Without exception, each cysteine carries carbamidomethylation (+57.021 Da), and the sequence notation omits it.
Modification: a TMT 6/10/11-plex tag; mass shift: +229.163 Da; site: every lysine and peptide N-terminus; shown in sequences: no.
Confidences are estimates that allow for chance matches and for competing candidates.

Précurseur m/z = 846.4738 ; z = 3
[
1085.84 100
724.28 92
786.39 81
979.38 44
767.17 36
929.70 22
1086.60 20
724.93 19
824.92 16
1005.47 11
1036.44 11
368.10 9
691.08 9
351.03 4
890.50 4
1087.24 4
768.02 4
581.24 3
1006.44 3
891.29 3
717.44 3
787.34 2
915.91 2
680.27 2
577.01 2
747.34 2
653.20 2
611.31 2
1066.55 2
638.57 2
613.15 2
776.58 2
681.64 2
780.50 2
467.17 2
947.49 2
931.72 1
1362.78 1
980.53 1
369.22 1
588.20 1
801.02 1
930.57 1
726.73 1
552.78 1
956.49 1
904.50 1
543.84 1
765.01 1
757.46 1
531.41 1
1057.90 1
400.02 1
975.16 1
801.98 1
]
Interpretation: EGDLLFTVAKDPIVNVWY
Estimated confidence: very strong, 99%
PTMs: only the fixed ones
Elemental formula: C115[13C]8H187N23[15N]2O32
Error: +0.5 ppm
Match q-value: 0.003
Protein match: Eukaryotic translation initiation factor 3 subunit I (EIF3I, Q13347)
Observed mass: 2536.400 Da
Termini: one end was not made by the enzyme
Order not shown by the fragments: E1-V8, A9-D11, P12-I13, W17-Y18
Assignments:
m/z 368.10: y2
m/z 581.24: y4
m/z 680.27: y5
m/z 890.50: y7
m/z 717.44: y10++
m/z 824.92: b11++
m/z 929.70: b13++
m/z 979.38: b14++
m/z 1036.44: b15++
m/z 1085.84: b16++
m/z 767.17: b10++ or y11++
m/z 1005.47: y8 or b7
m/z 369.22: y2 isotope

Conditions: Organism of origin: Homo sapiens. Conditions of this sample: fraction: 17. For digestion, trypsin was used. Peptides were fragmented with CID and the spectra were recorded on Orbitrap Fusion Lumos. Low-resolution MS/MS; allow 0.5 m/z on fragment masses.